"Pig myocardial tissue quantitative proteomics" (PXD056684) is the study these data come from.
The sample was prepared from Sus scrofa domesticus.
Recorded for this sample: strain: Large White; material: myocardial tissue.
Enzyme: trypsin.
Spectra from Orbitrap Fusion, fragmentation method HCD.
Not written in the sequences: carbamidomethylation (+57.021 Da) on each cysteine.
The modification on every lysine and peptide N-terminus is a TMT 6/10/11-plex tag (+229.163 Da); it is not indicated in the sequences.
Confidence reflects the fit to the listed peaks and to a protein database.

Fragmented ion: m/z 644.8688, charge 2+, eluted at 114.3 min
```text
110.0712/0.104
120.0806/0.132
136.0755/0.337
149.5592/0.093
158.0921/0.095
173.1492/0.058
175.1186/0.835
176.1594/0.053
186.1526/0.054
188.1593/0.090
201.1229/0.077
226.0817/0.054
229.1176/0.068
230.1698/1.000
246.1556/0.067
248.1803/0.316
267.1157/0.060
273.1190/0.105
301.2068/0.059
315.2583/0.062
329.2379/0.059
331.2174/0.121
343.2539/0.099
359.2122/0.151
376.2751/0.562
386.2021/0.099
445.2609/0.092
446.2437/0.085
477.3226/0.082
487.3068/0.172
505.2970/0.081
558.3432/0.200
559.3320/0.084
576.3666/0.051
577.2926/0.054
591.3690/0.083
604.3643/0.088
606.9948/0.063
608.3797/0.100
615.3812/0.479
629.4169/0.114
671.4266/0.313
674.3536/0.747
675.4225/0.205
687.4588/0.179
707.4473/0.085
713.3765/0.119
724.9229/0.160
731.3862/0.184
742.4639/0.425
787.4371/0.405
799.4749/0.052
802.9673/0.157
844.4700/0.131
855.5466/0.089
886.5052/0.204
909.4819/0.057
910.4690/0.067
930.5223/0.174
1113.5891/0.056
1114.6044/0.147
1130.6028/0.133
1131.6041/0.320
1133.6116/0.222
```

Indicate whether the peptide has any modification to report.
The answer is no.

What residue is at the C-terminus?
The residue is arginine (R).

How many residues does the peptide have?
Peptide length = 9 residues.

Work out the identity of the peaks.
175.12 is y(1)+, 615.38 is y(5)+, 930.52 is y(8)+, 359.21 is b(1)+, 446.24 is b(2)+, 559.33 is b(3)+, 674.35 is b(4)+, 787.44 is b(5)+, 886.51 is b(6)+, 158.09 is y(1)-NH3+, 273.12 is y(2)-NH3+, 386.20 is y(3)-NH3+, 713.38 is y(6)-NH3+, 331.22 is a(1)+, 230.17 is tag ion

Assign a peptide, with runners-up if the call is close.
ESIDLVLDR [99%]

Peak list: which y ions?
y1, y5 and y8.

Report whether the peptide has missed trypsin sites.
Zero missed sites.